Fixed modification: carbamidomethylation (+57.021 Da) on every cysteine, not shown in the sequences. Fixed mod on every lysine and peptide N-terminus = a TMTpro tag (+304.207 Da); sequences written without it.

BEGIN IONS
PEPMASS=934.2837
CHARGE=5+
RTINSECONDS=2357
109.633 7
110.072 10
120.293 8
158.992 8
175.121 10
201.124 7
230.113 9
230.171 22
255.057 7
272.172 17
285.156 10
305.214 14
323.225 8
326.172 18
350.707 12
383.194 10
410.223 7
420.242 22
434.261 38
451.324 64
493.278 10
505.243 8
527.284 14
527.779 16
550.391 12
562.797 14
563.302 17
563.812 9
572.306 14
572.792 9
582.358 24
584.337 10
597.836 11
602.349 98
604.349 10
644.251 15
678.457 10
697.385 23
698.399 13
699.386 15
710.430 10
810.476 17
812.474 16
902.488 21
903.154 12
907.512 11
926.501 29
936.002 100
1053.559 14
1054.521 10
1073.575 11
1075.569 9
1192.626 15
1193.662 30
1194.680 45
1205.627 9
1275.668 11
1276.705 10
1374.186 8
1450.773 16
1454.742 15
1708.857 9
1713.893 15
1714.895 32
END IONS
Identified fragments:
* 451.324 = y(1) +K
* 582.358 = y(2) +M
* 697.385 = y(3) +D
* 810.476 = y(4) +L
* 1053.559 = y(6) +QD
* 527.284 = y(6) 2+
* 434.261 = b(1) +E
* 602.349 = b(3) +PA
* 699.386 = b(4) +P
* 812.474 = b(5) +L
* 584.337 = b(3)-H2O
* 230.113 = int SAA
* 285.156 = int LNG
* 493.278 = int PAPLN
* 644.251 = int PSDTQD
* 305.214 = intact tag
Best hit: EPAPLNGSAAELPATKEENQTGPTTTPSDTQDLDMK (confidence 90%)
Modified residues: only the fixed ones
Calculated mass: 4666.3741 Da
Bond coverage: 9 of 35
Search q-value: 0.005
Protein: Paralemmin-1 (Palm, Q9Z0P4)
Species: Mus musculus
Measured neutral mass: 4666.382 Da

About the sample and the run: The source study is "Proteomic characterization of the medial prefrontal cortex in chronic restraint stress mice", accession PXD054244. Sample organism: Mus musculus. Recorded for this sample: material: medial prefrontal cortex. The proteins underwent trypsin digestion. These spectra were measured on Orbitrap Fusion Lumos.